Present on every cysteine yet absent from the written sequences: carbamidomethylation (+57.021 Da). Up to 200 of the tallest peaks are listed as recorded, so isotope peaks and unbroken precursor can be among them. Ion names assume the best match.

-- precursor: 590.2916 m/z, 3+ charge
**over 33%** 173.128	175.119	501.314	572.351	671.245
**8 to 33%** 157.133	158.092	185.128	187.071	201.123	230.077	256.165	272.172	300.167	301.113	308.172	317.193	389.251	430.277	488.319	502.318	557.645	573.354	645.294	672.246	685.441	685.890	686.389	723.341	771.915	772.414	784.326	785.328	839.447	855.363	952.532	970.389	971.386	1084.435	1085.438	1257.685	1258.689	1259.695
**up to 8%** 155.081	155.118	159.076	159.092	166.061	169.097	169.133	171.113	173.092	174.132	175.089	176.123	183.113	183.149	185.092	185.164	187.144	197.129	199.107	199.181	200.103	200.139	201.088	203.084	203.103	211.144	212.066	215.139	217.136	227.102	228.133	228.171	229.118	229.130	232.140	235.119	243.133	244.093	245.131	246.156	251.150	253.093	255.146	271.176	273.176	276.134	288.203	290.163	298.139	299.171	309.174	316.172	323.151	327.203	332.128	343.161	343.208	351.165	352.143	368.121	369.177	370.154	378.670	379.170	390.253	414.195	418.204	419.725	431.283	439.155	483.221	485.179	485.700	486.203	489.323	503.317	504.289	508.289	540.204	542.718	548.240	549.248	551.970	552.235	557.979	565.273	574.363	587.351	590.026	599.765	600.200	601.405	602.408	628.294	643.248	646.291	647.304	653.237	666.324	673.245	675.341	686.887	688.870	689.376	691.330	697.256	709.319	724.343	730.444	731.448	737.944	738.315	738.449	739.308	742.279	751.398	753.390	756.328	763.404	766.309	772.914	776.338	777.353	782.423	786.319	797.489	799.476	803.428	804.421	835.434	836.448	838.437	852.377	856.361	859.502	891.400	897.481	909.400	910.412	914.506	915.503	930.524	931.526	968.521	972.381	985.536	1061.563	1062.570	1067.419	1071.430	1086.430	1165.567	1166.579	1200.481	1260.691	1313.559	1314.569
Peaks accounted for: 157.133 int. AI-CO, 158.092 y1-NH3, 159.076 int. DA-CO, 175.119 y1, 176.123 y1 isotope, 185.128 int. AI, 187.071 int. DA, 200.139 int. NL-CO, 228.133 int. NL, 229.130 y2-NH3, 230.077 int. DN, 246.156 y2, 253.093 int. HD, 256.165 int. AIA, 299.171 int. NLA, 300.167 y3-NH3, 301.113 int. ADN, 317.193 y3, 327.203 int. AALA, 343.161 int. DNL, 352.143 b3-H2O, 368.121 int. HDD, 370.154 b3, 414.195 int. IADN, 430.277 y4, 431.283 y4 isotope, 439.155 int. HDDA, 485.179 b4, 485.700 b9²⁺, 486.203 b9²⁺ isotope, 501.314 y5, 502.318 y5 isotope, 503.317 y5 2nd isotope, 542.718 b10²⁺, 572.351 y6, 573.354 y6 isotope, 574.363 y6 2nd isotope, 643.248 a6, 653.237 b6-H2O, 671.245 b6, 672.246 b6 isotope, 673.245 b6 2nd isotope, 685.441 y7, 756.328 a7, 784.326 b7, 785.328 b7 isotope, 799.476 y8, 855.363 b8, 856.361 b8 isotope, 897.481 y9-NH3, 914.506 y9, 915.503 y9 isotope, 968.521 y10-NH3, 970.389 b9, 971.386 b9 isotope, 972.381 b9 2nd isotope, 985.536 y10, 1084.435 b10, 1085.438 b10 isotope
Best hit: MTHDDAIADNLAALAAR [0.99]
Formula: C73H121N23O26S | Theoretical neutral mass: 1767.8574 Da | Intensity explained: 50% | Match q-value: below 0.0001 | Source protein: Uncharacterized protein (SPO1066, Q5LUI8) | Organism: Ruegeria pomeroyi
Probably mixed in: TVAVHPVMAEELVTLR (3+), giving 201.123 b2, 288.203 y2, 389.251 y3, 488.319 y4, 508.289 b5, 601.405 y5, 730.444 y6, 930.524 y8, 1061.563 y9, 1257.685 y11

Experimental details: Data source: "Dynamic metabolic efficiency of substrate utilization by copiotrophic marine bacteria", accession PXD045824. The study covers Alteromonas macleodii and Ruegeria pomeroyi DSS-3. Sample conditions: strain: DSS-3; material: cells; medium: glucose + acetate. The peptides result from digestion with trypsin. Analysis was carried out on Orbitrap Fusion.